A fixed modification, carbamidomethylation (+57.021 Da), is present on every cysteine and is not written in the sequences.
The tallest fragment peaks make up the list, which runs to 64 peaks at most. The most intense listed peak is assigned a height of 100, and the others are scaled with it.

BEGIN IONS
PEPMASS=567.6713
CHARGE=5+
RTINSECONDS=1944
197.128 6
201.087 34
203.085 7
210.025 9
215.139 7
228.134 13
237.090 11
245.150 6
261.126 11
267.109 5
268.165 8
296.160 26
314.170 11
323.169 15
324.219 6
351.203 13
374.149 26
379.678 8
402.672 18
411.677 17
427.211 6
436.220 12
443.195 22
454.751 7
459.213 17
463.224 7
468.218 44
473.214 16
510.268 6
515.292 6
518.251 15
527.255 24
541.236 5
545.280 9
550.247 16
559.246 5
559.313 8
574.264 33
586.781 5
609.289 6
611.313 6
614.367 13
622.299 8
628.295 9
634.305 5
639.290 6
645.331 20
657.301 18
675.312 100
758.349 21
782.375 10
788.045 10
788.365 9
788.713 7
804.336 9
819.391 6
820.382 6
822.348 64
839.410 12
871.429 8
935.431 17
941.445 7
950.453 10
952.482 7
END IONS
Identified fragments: [(645.331, "y6"), (323.169, "y6++"), (228.134, "b3"), (839.410, "y8"), (545.280, "y10++")]
Hits:
1) GVAM[+15.9949]NPVEHPFGGGNHQHIGHPSTANR	0.85
Mods: oxidation on M4; Chemical formula: C120H180N42O37S; Calculated monoisotopic mass: 2833.3215 Da; Matched intensity: 7%; Backbone bonds with an ion: 4 of 26; Protein: Uncharacterized protein (Esi_0092_0010, D7G8U3); Protein positions: 201-227; Neutral mass: 2833.320 Da

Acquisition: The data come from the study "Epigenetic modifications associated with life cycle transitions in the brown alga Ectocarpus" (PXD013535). The analysed material came from Ectocarpus siliculosus. The sample: strain: Ec32; material: histones from isolated nuclei; extract: acid-extracted histones, SDS-PAGE gel band, protease digest. The protein sample was treated with trypsin for digestion. These are HCD spectra acquired on Q Exactive HF-X.